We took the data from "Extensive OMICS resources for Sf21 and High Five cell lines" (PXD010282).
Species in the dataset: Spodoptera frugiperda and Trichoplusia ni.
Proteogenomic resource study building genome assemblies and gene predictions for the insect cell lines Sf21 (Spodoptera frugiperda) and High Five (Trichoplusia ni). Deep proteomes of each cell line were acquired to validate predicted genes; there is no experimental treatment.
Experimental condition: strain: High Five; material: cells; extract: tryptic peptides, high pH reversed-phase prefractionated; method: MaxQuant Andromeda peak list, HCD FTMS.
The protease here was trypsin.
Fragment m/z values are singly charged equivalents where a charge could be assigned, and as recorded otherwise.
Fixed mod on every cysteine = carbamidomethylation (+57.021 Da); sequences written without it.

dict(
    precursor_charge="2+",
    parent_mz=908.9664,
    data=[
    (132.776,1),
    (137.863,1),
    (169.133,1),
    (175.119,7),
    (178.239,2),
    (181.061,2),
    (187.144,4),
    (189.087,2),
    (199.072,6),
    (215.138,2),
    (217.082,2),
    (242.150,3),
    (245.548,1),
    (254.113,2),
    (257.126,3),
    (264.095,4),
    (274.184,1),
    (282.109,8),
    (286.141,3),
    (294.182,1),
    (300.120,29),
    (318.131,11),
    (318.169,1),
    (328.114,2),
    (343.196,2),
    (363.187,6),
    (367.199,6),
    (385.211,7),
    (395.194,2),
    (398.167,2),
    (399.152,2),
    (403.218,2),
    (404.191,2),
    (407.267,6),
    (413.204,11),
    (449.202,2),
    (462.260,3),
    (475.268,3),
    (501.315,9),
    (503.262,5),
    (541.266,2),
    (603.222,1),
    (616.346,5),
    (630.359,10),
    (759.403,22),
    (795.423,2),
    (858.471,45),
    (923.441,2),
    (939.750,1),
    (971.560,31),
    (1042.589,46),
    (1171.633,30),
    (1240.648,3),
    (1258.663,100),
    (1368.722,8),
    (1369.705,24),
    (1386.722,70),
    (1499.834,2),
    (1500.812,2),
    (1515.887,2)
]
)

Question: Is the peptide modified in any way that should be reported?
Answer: The answer is no.

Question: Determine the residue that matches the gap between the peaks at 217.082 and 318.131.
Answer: Gap: 101.049 | Match: threonine (T) | Residue mass: 101.048

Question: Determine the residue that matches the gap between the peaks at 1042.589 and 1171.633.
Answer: The gap amounts to 129.044; the matching residue is glutamate (E) at residue mass 129.043.

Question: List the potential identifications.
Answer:
#1 ESTIQSEAIVEENIVR, very high

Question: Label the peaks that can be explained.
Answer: y11 (1258.663); y12 (1386.722); y9 (1042.589); y7 (858.471); y8 (971.560); y10 (1171.633); b3-H2O (300.120); y12-NH3 (1369.705); y6 (759.403); b4-H2O (413.204); b3 (318.131); y5 (630.359); y4 (501.315); y12-H2O (1368.722); y1 (175.119); b2-H2O (199.072); internal-TI-CO (187.144); y11-H2O (1240.648); internal-IQ (242.150); b2 (217.082); a2 (189.087); b5-H2O (541.266); internal-TI (215.138); internal-TIQ (343.196); y2 (274.184)

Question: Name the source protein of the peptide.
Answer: Nesprin-1-like isoform X1 (LOC113497210, A0A7E5VVT2, Trichoplusia ni), residues 11602 to 11617.

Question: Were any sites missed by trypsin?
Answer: There are none.

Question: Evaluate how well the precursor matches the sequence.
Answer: Expected m/z 908.9680; deviation -1.7 ppm.